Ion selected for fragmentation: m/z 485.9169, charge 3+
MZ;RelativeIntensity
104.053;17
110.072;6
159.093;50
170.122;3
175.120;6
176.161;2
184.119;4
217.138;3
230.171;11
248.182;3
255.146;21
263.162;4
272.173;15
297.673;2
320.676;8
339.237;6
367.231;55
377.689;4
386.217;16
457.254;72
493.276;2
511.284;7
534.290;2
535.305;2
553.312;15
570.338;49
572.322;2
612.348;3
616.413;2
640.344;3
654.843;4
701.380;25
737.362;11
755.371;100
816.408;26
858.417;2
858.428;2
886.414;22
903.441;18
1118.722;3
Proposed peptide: [TMT6plex]-HWSDMLANPR, 99%
Modifications: a TMT 6/10/11-plex tag on the N-terminus
Elemental formula: C61[13C]4H99N18[15N]O17S
Calculated monoisotopic mass: 1454.7292 Da
Share of listed intensity explained: 92%
Residues whose order the peaks leave open: none
Assignments: b4+ 755.37, y4+ 457.25, b1+ 367.23, W immonium 159.09, y5+ 570.34, y7+ 816.41, y6+ 701.38, b5+ 886.41, y2-NH3+ 255.15, y8+ 903.44, M immonium 104.05, y3+ 386.22, y2+ 272.17, b2+ 553.31, b4-H2O+ 737.36, tag ion 230.17, b3++ 320.68, a1+ 339.24, y1+ 175.12, H immonium 110.07, b1++ 184.12, b3+ 640.34, a3+ 612.35, b2-H2O+ 535.31, a5+ 858.42

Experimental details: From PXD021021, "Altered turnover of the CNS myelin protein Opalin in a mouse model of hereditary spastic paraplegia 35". The biological material was derived from Mus musculus. Sample details: material: brain myelin; mixed conditions: wild type and FA2H knockout at 6, 13 and 17 months. Proteolytic enzyme: trypsin. Note that the instrument was LTQ Orbitrap Velos. Where isotope peaks gave a fragment's charge, it was converted to its singly charged m/z.